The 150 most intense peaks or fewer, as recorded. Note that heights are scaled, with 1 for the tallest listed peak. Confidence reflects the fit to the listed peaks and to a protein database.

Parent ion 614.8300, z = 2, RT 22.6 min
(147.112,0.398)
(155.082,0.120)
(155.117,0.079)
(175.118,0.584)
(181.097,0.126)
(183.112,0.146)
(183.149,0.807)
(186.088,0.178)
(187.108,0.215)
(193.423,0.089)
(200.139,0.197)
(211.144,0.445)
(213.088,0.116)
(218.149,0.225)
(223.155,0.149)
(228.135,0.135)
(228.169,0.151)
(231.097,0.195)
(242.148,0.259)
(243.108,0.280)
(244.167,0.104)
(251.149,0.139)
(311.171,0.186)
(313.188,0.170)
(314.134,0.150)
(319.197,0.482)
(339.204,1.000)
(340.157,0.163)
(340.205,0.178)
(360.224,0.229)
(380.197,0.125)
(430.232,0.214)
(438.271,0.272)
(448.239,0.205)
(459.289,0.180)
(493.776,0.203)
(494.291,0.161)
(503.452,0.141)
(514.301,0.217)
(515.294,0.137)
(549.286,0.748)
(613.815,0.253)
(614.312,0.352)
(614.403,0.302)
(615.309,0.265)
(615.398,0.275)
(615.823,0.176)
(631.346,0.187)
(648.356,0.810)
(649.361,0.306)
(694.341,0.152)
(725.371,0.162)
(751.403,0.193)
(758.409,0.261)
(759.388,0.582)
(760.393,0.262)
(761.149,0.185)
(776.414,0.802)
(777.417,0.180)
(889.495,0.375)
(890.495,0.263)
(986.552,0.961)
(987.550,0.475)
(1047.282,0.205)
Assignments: 147.112 = y1 +K, 218.149 = y2 +A, 319.197 = y3 +T, 448.239 = y4 +E, 549.286 = y5 +T, 648.356 = y6 +V, 776.414 = y7 +Q, 889.495 = y8 +L, 986.552 = y9 +P, 493.776 = y9²⁺, 243.108 = b3 +GGQ, 340.157 = b4 +P, 200.139 = y2-H2O, 430.232 = y4-H2O, 758.409 = y7-H2O, 759.388 = y7-NH3, 380.197 = y7-NH3²⁺, 183.149 = PL-CO internal, 186.088 = GQ internal, 211.144 = PL internal, 213.088 = TE-H2O internal, 228.135 = QV internal, 231.097 = TE internal, 242.148 = LQ internal, 339.204 = QPL internal, 438.271 = PLQV internal, 340.205 = QPL internal+i, 649.361 = y6+i, 760.393 = y7-NH3+i, 777.417 = y7+i, 890.495 = y8+i, 987.550 = y9+i
Best hit: GGQPLQVTETAK
Posterior probability: 0.99
Formula: C52H89N15O19 | Theoretical neutral mass: 1227.6459 Da | Explained intensity: 66% | Backbone bonds with an ion: 9 of 11 | Protein match: Cytochrome b-c1 complex subunit 2, mitochondrial (MMYC01_202011, A0A175WDA3) | Organism: Madurella mycetomatis | Neutral mass: 1227.645 Da | Cleavage: one end was not made by the enzyme

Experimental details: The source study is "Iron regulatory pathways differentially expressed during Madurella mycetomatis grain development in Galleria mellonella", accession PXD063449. Organism(s): Madurella mycetomatis. Experimental condition: strain: MM55; material: mycelia; treatment: iron limitation; time: 7 days; medium: iron-deplete yeast nitrogen base with glucose and glutamine, pH 6.5; extract: SDS lysate, FASP tryptic digest. Proteins were subjected to digestion with trypsin. Setup: Q Exactive, HCD.